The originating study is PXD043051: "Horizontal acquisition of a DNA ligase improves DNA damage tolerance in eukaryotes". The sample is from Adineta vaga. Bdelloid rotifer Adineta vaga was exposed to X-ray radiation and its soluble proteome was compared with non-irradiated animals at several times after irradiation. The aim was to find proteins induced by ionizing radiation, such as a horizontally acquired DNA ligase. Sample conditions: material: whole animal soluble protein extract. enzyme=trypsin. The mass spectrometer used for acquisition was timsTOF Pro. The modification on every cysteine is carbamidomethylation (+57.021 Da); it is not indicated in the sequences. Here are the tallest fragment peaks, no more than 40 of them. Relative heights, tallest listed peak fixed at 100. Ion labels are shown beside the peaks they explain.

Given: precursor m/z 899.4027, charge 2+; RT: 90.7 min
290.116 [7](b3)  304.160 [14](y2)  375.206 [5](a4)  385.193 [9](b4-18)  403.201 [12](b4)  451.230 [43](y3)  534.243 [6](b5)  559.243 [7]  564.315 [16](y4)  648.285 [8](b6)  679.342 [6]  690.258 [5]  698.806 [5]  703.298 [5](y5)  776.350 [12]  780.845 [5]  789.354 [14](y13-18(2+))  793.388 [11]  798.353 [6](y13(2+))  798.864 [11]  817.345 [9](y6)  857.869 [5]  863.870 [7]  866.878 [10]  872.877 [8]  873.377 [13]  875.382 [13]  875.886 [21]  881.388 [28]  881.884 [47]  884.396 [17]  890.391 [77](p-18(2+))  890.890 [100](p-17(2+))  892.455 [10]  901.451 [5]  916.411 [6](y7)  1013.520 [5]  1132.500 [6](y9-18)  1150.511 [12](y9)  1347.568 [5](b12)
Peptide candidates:
1. AMSIMNSFVNDIFER with an aluminium ion in place of three protons (+23.958 Da) (unlocalised) - very likely
Observed mass: 1796.791 Da